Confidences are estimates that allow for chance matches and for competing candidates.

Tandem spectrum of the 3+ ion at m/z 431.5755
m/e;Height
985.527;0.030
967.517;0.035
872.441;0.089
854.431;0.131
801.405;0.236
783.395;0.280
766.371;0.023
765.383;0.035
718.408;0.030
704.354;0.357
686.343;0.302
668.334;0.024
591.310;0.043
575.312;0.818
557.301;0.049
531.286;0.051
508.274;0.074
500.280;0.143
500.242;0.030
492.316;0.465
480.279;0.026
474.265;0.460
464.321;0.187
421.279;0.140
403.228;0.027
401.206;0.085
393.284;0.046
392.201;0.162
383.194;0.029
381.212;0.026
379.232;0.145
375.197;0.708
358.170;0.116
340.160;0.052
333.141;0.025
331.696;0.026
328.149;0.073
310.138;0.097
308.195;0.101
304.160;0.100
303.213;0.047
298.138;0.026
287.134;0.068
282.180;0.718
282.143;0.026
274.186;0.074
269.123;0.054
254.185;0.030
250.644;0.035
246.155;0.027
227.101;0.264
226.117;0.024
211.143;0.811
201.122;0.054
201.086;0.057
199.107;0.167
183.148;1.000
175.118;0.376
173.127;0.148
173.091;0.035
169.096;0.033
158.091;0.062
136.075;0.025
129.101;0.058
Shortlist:
* PIPLAPETVAER [99%]
Modifications: none; Formula: C58H97N15O18; Monoisotopic mass: 1291.7136 Da; Precursor error: -6.9 ppm; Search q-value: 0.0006; Termini: one end was not made by the enzyme; Residues the ladder does not order: P1-I2
Marked peaks: y1-17 = 158.091, int AP = 169.096, int AE-28 = 173.091, int TV-28 = 173.127, y1 = 175.118, a2 = 183.148, int PE-28 = 199.107, int AE = 201.086, int TV = 201.122, b2 = 211.143, int PE = 227.101, int PLA = 282.180, y2-17 = 287.134, int APE = 298.138, y2 = 304.160, b3 = 308.195, int PET-18 = 310.138, int PET = 328.149, y3-17 = 358.170, y3 = 375.197, int PLAP = 379.232, y7-18(2+) = 392.201, a4 = 393.284, y7(2+) = 401.206, b4 = 421.279, a5 = 464.321, y4 = 474.265, b5 = 492.316, int PLAPE = 508.274, y5-18 = 557.301, y5 = 575.312, y6-18 = 686.343, y6 = 704.354, b7 = 718.408, y7-18 = 783.395, y7 = 801.405, y8-18 = 854.431, y8 = 872.441, y9-18 = 967.517, y9 = 985.527

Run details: Cleaved with trypsin. Fragment spectra were generated by HCD and measured on Orbitrap Fusion Lumos.